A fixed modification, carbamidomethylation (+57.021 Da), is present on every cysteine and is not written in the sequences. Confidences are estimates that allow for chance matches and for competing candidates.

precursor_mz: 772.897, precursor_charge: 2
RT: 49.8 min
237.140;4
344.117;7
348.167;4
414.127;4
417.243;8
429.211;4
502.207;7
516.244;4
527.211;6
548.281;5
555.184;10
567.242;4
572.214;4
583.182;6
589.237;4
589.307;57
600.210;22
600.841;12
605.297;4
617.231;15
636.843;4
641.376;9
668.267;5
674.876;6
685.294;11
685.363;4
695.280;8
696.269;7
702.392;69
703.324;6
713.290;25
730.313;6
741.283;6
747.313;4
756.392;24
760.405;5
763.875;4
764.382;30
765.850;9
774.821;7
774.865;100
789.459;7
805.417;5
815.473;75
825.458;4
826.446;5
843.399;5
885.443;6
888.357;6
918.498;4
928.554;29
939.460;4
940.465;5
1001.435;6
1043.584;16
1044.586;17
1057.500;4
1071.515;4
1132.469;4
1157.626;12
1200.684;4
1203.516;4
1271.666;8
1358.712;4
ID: WSNNDILINNSVR
Reliability: confident
Close rivals: none close
Modified residues: none; Molecular formula: C66H105N21O22; Calculated monoisotopic mass: 1543.7743 Da; Share of listed intensity explained: 55%; Bonds covered: 8 of 12; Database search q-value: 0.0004; From protein: AD domain-containing protein (B3G4T4); Residues whose order the peaks leave open: N9-R13
Annotated peaks: [(344.117, "NND internal"), (429.211, "INNS internal"), (502.207, "b4"), (589.237, "a5"), (589.307, "y5"), (600.210, "b5-NH3"), (617.231, "b5"), (685.363, "y6-NH3"), (702.392, "y6"), (713.290, "b6-NH3"), (730.313, "b6"), (763.875, "prec-H2O++"), (764.382, "prec-NH3++"), (815.473, "y7"), (843.399, "b7"), (928.554, "y8"), (939.460, "b8-NH3"), (940.465, "b8-NH3 iso1"), (1043.584, "y9"), (1044.586, "y9 iso1"), (1157.626, "y10"), (1271.666, "y11"), (1358.712, "y12")]

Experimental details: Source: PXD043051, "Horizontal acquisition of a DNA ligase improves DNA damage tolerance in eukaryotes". The biological material was derived from Adineta vaga. Sample conditions: material: whole animal soluble protein extract. The proteins were cleaved with trypsin. Instrument: timsTOF Pro.